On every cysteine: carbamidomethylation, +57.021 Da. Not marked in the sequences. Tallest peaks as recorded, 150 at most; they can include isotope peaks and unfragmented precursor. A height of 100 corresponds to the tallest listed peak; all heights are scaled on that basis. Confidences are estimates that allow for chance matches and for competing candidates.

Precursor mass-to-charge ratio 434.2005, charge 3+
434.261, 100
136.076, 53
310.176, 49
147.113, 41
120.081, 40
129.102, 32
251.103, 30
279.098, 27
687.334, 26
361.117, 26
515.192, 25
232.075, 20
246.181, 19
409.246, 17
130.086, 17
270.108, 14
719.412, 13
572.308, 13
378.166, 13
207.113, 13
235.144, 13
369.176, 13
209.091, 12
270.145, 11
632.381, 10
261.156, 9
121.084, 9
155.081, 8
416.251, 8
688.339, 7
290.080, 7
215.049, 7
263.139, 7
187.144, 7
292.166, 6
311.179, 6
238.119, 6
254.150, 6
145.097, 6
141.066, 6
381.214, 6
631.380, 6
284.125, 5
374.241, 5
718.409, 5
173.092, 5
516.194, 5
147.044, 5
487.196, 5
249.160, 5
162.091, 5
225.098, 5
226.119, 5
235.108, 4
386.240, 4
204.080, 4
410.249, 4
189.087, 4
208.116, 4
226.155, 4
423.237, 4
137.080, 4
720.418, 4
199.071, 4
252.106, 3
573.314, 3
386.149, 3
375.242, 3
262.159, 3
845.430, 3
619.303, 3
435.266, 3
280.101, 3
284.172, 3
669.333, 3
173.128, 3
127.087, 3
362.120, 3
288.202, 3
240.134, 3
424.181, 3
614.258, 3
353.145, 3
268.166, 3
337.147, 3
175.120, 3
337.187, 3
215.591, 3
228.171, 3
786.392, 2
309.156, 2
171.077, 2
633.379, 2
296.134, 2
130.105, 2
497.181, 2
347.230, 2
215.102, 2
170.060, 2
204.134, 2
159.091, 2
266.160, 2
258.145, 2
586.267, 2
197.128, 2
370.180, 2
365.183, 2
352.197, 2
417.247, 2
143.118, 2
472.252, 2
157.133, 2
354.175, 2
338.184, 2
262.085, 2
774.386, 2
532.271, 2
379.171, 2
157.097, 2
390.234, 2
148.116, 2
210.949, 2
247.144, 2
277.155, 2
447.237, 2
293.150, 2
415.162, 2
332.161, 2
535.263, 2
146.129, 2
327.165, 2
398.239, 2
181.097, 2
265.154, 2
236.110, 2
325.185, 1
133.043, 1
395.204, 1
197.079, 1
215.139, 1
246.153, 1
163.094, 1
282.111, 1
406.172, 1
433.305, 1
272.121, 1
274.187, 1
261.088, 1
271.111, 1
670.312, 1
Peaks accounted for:
  129.102 y1-H2O
  130.086 y1-NH3
  130.105 y1-H2O+i
  133.043 immonium C(cam)
  136.076 immonium Y
  137.080 immonium Y+i
  147.113 y1
  148.116 y1+i
  204.080 a2
  232.075 b2
  254.150 int. PGV
  272.121 int. GVD
  284.125 int. EPG
  292.166 y2-H2O
  293.150 y2-NH3
  310.176 y2
  311.179 y2+i
  361.117 b3
  362.120 b3+i
  369.176 int. PGVD
  370.180 int. PGVD+i
  378.166 int. VDY
  379.171 int. VDY+i
  409.246 y3
  410.249 y3+i
  487.196 a5
  497.181 b5-H2O
  515.192 b5
  516.194 b5+i
  535.263 y9(2+)
  572.308 y4
  573.314 y4+i
  586.267 a6
  614.258 b6
  670.312 y5-NH3
  687.334 y5
  688.339 y5+i
Candidate sequences:
1) ACEPGVDYVYK	confident
Calculated mass: 1299.5805 Da; Share of listed intensity explained: 41%; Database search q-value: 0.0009; Order not fixed by the main ion series: A1-C2, P4-G5

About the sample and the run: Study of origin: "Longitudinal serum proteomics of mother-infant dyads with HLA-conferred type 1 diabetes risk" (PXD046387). The sample was sourced from Homo sapiens. The enzyme used for digestion was trypsin. The peptide ions were fragmented by HCD; the mass spectrometer was Q Exactive HF.